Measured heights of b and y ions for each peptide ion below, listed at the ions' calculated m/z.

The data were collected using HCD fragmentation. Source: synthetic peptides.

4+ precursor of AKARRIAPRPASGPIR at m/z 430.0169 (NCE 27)
mass = 175.119, i = 87, id = y1
mass = 193.132, i = 12, id = y3++
mass = 200.139, i = 5, id = b2
mass = 221.642, i = 6, id = y4++
mass = 265.158, i = 5, id = y5++
mass = 271.176, i = 3, id = b3
mass = 288.203, i = 4, id = y2
mass = 292.193, i = 54, id = b5++
mass = 340.889, i = 78, id = b9+++
mass = 348.735, i = 4, id = b6++
mass = 349.203, i = 38, id = y7++
mass = 384.254, i = 6, id = b7++
mass = 385.256, i = 16, id = y3
mass = 396.919, i = 7, id = b11+++
mass = 427.278, i = 2, id = b4
mass = 442.277, i = 23, id = y4
mass = 444.937, i = 81, id = b13+++
mass = 475.780, i = 17, id = y9++
mass = 477.288, i = 46, id = b14+++
mass = 482.964, i = 4, id = y13+++
mass = 506.643, i = 17, id = y14+++
mass = 510.831, i = 18, id = b9++
mass = 514.983, i = 100, id = b15+++
mass = 529.309, i = 32, id = y5
mass = 549.341, i = 4, id = y15+++
mass = 567.841, i = 37, id = y11++
mass = 600.346, i = 6, id = y6
mass = 666.902, i = 7, id = b13++
mass = 697.399, i = 14, id = y7

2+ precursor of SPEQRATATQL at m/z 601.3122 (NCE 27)
mass = 132.102, i = 11, id = y1
mass = 185.092, i = 14, id = b2
mass = 260.160, i = 40, id = y2
mass = 314.135, i = 10, id = b3
mass = 361.208, i = 25, id = y3
mass = 385.693, i = 7, id = b7++
mass = 421.212, i = 20, id = b8++
mass = 432.245, i = 8, id = y4
mass = 442.193, i = 5, id = b4
mass = 471.736, i = 38, id = b9++
mass = 533.293, i = 4, id = y5
mass = 535.765, i = 93, id = b10++
mass = 557.796, i = 23, id = y10++
mass = 598.294, i = 13, id = b5
mass = 604.330, i = 2, id = y6
mass = 669.331, i = 16, id = b6
mass = 760.431, i = 10, id = y7
mass = 770.379, i = 45, id = b7
mass = 841.416, i = 76, id = b8
mass = 888.490, i = 15, id = y8
mass = 942.464, i = 100, id = b9
mass = 1017.532, i = 18, id = y9
mass = 1070.522, i = 24, id = b10
mass = 1114.585, i = 1, id = y10

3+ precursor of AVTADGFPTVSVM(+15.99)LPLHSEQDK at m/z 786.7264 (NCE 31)
mass = 147.113, i = 4, id = y1
mass = 171.113, i = 61, id = b2
mass = 272.160, i = 29, id = b3
mass = 343.198, i = 3, id = b4
mass = 390.198, i = 4, id = y3
mass = 458.225, i = 5, id = b5
mass = 477.238, i = 5, id = y8++
mass = 515.246, i = 4, id = b6
mass = 519.241, i = 7, id = y4
mass = 533.780, i = 2, id = y9++
mass = 606.273, i = 25, id = y5
mass = 656.832, i = 5, id = y11++
mass = 662.314, i = 3, id = b7
mass = 700.348, i = 13, id = y12++
mass = 743.332, i = 24, id = y6
mass = 749.882, i = 18, id = y13++
mass = 800.406, i = 8, id = y14++
mass = 848.932, i = 100, id = y15++
mass = 856.416, i = 5, id = y7
mass = 920.469, i = 1, id = b18++
mass = 922.467, i = 9, id = y16++
mass = 950.977, i = 7, id = y17++
mass = 953.469, i = 84, id = y8
mass = 1008.491, i = 8, id = y18++
mass = 1044.009, i = 4, id = y19++
mass = 1066.553, i = 23, id = y9
mass = 1094.533, i = 5, id = y20++
mass = 1213.588, i = 26, id = y10
mass = 1312.657, i = 11, id = y11
mass = 1399.689, i = 34, id = y12
mass = 1498.757, i = 6, id = y13
mass = 1599.805, i = 4, id = y14
mass = 1696.857, i = 8, id = y15

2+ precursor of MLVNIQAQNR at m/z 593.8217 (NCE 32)
mass = 175.119, i = 6, id = y1
mass = 245.132, i = 80, id = b2
mass = 289.162, i = 5, id = y2
mass = 344.200, i = 12, id = b3
mass = 365.204, i = 2, id = y6++
mass = 417.220, i = 11, id = y3
mass = 422.225, i = 1, id = y7++
mass = 458.243, i = 10, id = b4
mass = 471.759, i = 2, id = y8++
mass = 488.258, i = 37, id = y4
mass = 571.327, i = 5, id = b5
mass = 616.316, i = 78, id = y5
mass = 729.400, i = 39, id = y6
mass = 843.443, i = 100, id = y7
mass = 942.512, i = 70, id = y8
mass = 1055.596, i = 8, id = y9

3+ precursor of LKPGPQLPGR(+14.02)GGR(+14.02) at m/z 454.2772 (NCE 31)
mass = 189.135, i = 2, id = y1
mass = 242.186, i = 3, id = b2
mass = 314.188, i = 2, id = y6++
mass = 370.730, i = 2, id = y7++
mass = 434.759, i = 2, id = y8++
mass = 483.286, i = 9, id = y9++
mass = 511.796, i = 21, id = y10++
mass = 560.323, i = 100, id = y11++
mass = 627.369, i = 2, id = y6

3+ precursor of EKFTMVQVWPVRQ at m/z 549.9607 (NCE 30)
mass = 147.076, i = 19, id = y1
mass = 250.153, i = 11, id = y4++
mass = 258.145, i = 2, id = b2
mass = 303.178, i = 2, id = y2
mass = 343.193, i = 7, id = y5++
mass = 402.246, i = 5, id = y3
mass = 405.213, i = 2, id = b3
mass = 432.718, i = 2, id = b7++
mass = 499.299, i = 100, id = y4
mass = 506.261, i = 2, id = b4
mass = 637.301, i = 5, id = b5
mass = 685.378, i = 43, id = y5
mass = 736.370, i = 7, id = b6
mass = 751.403, i = 4, id = b12++
mass = 784.446, i = 19, id = y6
mass = 864.428, i = 11, id = b7
mass = 912.505, i = 4, id = y7
mass = 963.497, i = 10, id = b8

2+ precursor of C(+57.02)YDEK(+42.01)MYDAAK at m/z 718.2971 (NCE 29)
mass = 147.113, i = 16, id = y1
mass = 218.150, i = 16, id = y2
mass = 289.187, i = 24, id = y3
mass = 324.101, i = 27, id = b2
mass = 404.214, i = 20, id = y4
mass = 439.128, i = 28, id = b3
mass = 567.277, i = 30, id = y5
mass = 568.171, i = 6, id = b4
mass = 698.318, i = 42, id = y6
mass = 738.276, i = 4, id = b5
mass = 868.423, i = 37, id = y7
mass = 997.466, i = 25, id = y8
mass = 1112.493, i = 100, id = y9
mass = 1275.556, i = 11, id = y10

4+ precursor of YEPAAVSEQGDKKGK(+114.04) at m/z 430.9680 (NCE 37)
mass = 261.156, i = 50, id = y1
mass = 287.687, i = 6, id = y4++
mass = 293.113, i = 100, id = b2
mass = 318.177, i = 36, id = y2
mass = 345.201, i = 24, id = y5++
mass = 373.711, i = 9, id = y6++
mass = 390.166, i = 22, id = b3
mass = 437.741, i = 18, id = y7++
mass = 446.272, i = 52, id = y3
mass = 461.203, i = 25, id = b4
mass = 476.920, i = 3, id = y13+++
mass = 502.262, i = 15, id = y8++
mass = 532.240, i = 66, id = b5
mass = 545.778, i = 84, id = y9++
mass = 574.367, i = 48, id = y4
mass = 595.312, i = 19, id = y10++
mass = 630.831, i = 11, id = y11++
mass = 631.309, i = 8, id = b6
mass = 666.349, i = 9, id = y12++
mass = 689.394, i = 58, id = y5
mass = 746.416, i = 73, id = y6
mass = 874.474, i = 11, id = y7
mass = 1003.517, i = 6, id = y8
mass = 1090.549, i = 18, id = y9

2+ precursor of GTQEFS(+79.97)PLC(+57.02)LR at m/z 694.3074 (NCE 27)
mass = 159.076, i = 7, id = b2
mass = 175.119, i = 16, id = y1
mass = 287.135, i = 13, id = b3
mass = 288.203, i = 20, id = y2
mass = 416.178, i = 25, id = b4
mass = 448.234, i = 34, id = y3
mass = 486.722, i = 4, id = y7++
mass = 561.318, i = 7, id = y4
mass = 563.246, i = 8, id = b5
mass = 615.273, i = 19, id = y9++
mass = 658.370, i = 100, id = y5
mass = 665.797, i = 9, id = y10++
mass = 825.369, i = 45, id = y6
mass = 972.437, i = 51, id = y7
mass = 1101.480, i = 24, id = y8
mass = 1213.496, i = 2, id = b10

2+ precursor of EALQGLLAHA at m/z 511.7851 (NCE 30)
mass = 201.087, i = 45, id = b2
mass = 227.114, i = 44, id = y2
mass = 298.151, i = 29, id = y3
mass = 314.171, i = 8, id = b3
mass = 355.203, i = 8, id = y7++
mass = 411.235, i = 31, id = y4
mass = 411.745, i = 12, id = y8++
mass = 442.230, i = 2, id = b4
mass = 447.264, i = 2, id = y9++
mass = 524.319, i = 11, id = y5
mass = 581.341, i = 100, id = y6
mass = 612.335, i = 1, id = b6
mass = 709.399, i = 28, id = y7
mass = 822.483, i = 16, id = y8
mass = 893.520, i = 1, id = y9